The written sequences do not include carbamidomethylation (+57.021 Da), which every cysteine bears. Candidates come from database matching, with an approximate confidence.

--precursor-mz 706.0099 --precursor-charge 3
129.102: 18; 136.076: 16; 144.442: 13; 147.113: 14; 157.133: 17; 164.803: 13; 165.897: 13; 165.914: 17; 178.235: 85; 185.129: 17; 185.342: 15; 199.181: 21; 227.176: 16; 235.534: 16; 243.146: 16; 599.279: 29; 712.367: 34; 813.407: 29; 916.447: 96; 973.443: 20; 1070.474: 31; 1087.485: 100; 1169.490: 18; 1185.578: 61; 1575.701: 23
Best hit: IANNKPDYINCTIEDHAK (very high)
Chemical formula: C90H142N26O31S
Precursor mass error: +1.1 ppm
Explained intensity: 61%
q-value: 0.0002
Source protein: Ubiquinone biosynthesis O-methyltransferase, mitochondrial (LOC113497927, A0A7E5VZ26)
Protein positions: 144-161
Organism: Trichoplusia ni
Precursor neutral mass: 2115.008 Da
Stretches of unproven order: I1-A2, N3-K5, P6-Y8, E14-A17
Annotation:
1087.485 → y9
916.447 → b8
712.367 → y6
1070.474 → y9-NH3
599.279 → y5
813.407 → y7
1575.701 → y13
973.443 → y8
129.102 → y1-H2O
157.133 → a2
185.129 → b2
243.146 → int NK
136.076 → immonium Y
147.113 → y1

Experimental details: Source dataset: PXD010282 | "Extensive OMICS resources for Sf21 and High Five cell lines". Organisms in this study: Spodoptera frugiperda and Trichoplusia ni. Recorded for this sample: strain: High Five; material: cells; extract: tryptic peptides, high pH reversed-phase prefractionated; method: MaxQuant Andromeda peak list, HCD FTMS. The enzyme used for digestion was trypsin. Fragment peaks have been charge-reduced to 1+ wherever their charge could be determined.